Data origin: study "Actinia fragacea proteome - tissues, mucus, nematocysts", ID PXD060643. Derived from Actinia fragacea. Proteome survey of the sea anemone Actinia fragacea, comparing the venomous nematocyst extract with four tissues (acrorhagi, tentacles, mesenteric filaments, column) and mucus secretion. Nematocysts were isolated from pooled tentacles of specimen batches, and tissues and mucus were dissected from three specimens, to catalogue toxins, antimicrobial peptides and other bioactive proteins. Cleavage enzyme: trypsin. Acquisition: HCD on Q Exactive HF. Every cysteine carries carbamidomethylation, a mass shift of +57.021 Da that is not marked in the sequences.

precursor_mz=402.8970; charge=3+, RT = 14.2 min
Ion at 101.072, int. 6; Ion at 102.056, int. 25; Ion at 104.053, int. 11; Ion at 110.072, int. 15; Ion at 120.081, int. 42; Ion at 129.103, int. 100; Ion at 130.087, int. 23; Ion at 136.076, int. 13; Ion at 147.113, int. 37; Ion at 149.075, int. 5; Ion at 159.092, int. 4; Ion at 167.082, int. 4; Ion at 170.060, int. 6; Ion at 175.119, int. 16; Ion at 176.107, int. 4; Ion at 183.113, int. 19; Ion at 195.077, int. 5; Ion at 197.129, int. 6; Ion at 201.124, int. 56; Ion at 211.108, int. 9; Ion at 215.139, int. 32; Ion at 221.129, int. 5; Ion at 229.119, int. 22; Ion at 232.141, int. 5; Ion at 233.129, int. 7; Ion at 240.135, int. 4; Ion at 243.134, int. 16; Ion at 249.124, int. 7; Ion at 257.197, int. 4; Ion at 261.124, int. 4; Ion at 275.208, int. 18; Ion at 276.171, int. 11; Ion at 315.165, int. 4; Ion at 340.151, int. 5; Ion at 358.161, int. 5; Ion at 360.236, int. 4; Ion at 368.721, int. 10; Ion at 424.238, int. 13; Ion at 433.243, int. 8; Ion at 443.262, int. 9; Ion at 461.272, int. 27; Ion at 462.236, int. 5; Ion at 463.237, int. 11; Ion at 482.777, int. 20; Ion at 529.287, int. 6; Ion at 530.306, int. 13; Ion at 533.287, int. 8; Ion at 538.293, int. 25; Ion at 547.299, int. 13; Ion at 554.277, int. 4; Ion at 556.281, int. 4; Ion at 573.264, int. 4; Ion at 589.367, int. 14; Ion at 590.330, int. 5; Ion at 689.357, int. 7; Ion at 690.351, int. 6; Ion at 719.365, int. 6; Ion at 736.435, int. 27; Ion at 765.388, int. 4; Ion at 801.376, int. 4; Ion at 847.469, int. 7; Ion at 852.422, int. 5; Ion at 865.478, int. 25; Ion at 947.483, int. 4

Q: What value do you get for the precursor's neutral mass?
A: Take the m/z, subtract 1.00728, multiply what remains by 3, and you get 1205.669 Da.

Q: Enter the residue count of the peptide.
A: Its length is 10 residues.

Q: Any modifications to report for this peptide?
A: None to report.

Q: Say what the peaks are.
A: 147.113 is y1, 275.208 is y2, 461.272 is y4, 589.367 is y5, 736.435 is y6, 368.721 is y6²⁺, 865.478 is y7, 433.243 is y7²⁺, 482.777 is y8²⁺, 547.299 is y9²⁺, 243.134 is b2, 129.103 is y1-H2O, 130.087 is y1-NH3, 257.197 is y2-H2O, 443.262 is y4-H2O, 847.469 is y7-H2O, 424.238 is y7-H2O²⁺, 538.293 is y9-H2O²⁺, 215.139 is a2, 201.124 is int. EV-CO, 211.108 is int. EV-H2O, 229.119 is int. EV, 276.171 is int. FK, 315.165 is int. KGE, 340.151 is int. EVE-H2O, 358.161 is int. EVE, 462.236 is int. EFKG, 102.056 is imm(E), 120.081 is imm(F)

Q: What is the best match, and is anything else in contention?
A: IEVEFKGEKK
Confidence in the match: 0.99

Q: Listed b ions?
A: b2.